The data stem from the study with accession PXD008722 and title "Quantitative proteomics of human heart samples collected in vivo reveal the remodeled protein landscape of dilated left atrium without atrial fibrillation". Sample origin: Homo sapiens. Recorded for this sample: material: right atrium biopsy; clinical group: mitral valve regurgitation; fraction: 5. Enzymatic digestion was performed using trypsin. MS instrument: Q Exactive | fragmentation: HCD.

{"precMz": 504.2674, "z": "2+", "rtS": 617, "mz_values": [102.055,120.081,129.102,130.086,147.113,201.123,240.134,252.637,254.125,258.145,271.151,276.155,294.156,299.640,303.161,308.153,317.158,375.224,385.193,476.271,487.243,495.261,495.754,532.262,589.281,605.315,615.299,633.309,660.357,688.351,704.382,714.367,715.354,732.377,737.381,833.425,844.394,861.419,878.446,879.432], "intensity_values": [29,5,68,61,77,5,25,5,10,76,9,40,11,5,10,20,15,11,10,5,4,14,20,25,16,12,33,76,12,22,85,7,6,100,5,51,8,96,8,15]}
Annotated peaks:
- y1, 147.113
- y2, 276.155
- y3, 375.224
- y4, 476.271
- y6, 737.381
- b2, 271.151
- b3, 385.193
- b4, 532.262
- b5, 633.309
- b5++, 317.158
- b6, 732.377
- b7, 861.419
- y1-H2O, 129.102
- y1-NH3, 130.086
- y2-H2O, 258.145
- b2-NH3, 254.125
- b5-H2O, 615.299
- b5-H2O++, 308.153
- b6-H2O, 714.367
- b6-NH3, 715.354
- b7-NH3, 844.394
- a5, 605.315
- a6, 704.382
- a7, 833.425
- prec-H2O++, 495.261
- prec-NH3++, 495.754
- internal-TV, 201.123
- E immonium, 102.055
- F immonium, 120.081
Leading candidate: NRNFTVEK - secure, 99%
Calculated monoisotopic mass: 1006.5196 Da
Precursor mass error: +0.6 ppm
Explained intensity: 88%
Bonds covered: 6 of 7
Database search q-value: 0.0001
Precursor neutral mass: 1006.520 Da
Order taken from the database: N1-R2